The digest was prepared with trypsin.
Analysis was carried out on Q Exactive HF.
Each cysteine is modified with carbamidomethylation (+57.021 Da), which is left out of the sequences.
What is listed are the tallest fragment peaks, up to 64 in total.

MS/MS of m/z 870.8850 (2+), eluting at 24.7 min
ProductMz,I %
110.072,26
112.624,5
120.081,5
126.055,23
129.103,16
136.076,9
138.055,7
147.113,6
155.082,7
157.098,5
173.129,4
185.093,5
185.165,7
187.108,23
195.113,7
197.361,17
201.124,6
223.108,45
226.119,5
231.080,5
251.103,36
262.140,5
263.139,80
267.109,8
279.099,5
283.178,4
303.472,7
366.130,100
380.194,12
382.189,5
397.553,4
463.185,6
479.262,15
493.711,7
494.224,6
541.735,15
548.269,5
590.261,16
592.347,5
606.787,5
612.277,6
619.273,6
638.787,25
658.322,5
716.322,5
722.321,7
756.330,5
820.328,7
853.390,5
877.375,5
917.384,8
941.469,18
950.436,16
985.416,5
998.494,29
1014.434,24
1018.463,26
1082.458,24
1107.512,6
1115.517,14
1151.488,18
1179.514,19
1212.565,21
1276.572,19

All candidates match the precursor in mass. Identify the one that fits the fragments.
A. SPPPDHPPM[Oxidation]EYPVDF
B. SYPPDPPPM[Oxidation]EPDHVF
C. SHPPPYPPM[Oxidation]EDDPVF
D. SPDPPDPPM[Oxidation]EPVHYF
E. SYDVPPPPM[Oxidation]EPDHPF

Select E (SYDVPPPPM[Oxidation]EPDHPF).

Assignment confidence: 95%
Peak assignments:
immonium H	110.072
immonium F	120.081
immonium Y	136.076
PP internal	195.113
a2	223.108
b2	251.103
y2	263.139
YD internal	279.099
b3	366.130
y3-H2O	382.189
y9^2+	541.735
y10^2+	590.261
y11-CH4SO^2+	606.787
y5	612.277
y11^2+	638.787
y8	985.416
y9-CH4SO	1018.463
y9	1082.458
y10-CH4SO	1115.517
y10	1179.514
y11-CH4SO	1212.565
y11	1276.572